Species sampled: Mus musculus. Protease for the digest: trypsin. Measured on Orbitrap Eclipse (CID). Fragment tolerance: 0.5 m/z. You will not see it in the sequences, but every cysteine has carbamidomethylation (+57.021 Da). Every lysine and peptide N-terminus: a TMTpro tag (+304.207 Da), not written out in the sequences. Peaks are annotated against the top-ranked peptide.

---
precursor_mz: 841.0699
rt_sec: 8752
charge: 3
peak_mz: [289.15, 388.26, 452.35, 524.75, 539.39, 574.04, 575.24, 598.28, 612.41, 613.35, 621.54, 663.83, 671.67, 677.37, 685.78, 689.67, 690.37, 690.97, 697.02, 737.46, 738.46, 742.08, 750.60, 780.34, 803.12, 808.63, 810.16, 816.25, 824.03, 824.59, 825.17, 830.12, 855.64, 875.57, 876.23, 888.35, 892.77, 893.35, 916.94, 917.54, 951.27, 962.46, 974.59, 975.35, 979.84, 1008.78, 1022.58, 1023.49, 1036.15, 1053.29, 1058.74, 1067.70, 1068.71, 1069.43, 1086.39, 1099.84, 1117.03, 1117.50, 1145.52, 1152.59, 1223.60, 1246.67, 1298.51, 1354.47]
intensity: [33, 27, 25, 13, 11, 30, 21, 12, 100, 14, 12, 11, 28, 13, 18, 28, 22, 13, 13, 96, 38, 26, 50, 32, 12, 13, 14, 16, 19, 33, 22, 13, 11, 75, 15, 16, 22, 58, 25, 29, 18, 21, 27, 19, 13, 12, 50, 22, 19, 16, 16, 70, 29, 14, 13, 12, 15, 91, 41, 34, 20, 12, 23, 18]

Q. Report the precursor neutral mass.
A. 2520.188 Da, found by subtracting 1.00728 from the m/z and multiplying the difference by 3.

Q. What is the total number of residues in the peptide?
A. 18 residues long.

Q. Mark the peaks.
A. 612.41 is b8^2+, 737.46 is b4, 1117.50 is b15^2+, 875.57 is y7, 1067.70 is b14^2+, 893.35 is y14^2+, 1022.58 is y8, 750.60 is b10^2+, 1145.52 is b16^2+, 738.46 is b4 isotope, 289.15 is y3, 780.34 is y12^2+, 388.26 is y4, 974.59 is b13^2+, 916.94 is b12^2+, 452.35 is b1, 1298.51 is y10, 1023.49 is y8 isotope, 962.46 is b6, 1223.60 is b8, 824.03 is b11^2+, 685.78 is b9^2+, 1058.74 is b14-H2O^2+ or b7-H2O

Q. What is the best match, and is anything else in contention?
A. FGIDPQNM[+15.9949]FEFWDWVGGR
Chance of being right: 99%

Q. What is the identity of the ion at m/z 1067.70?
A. Peak m/z 1067.70 -> b14^2+: the first 14 residues (FGIDPQNMFEFWDW), charge 2+.

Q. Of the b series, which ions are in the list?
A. b1, b4, b6, b8, b9, b10, b11, b12, b13, b14, b15 and b16.

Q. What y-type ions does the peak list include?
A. y3, y4, y7, y8, y10, y12 and y14.

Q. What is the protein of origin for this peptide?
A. Glucose-6-phosphate isomerase (Gpi, P06745), residues 256 to 273.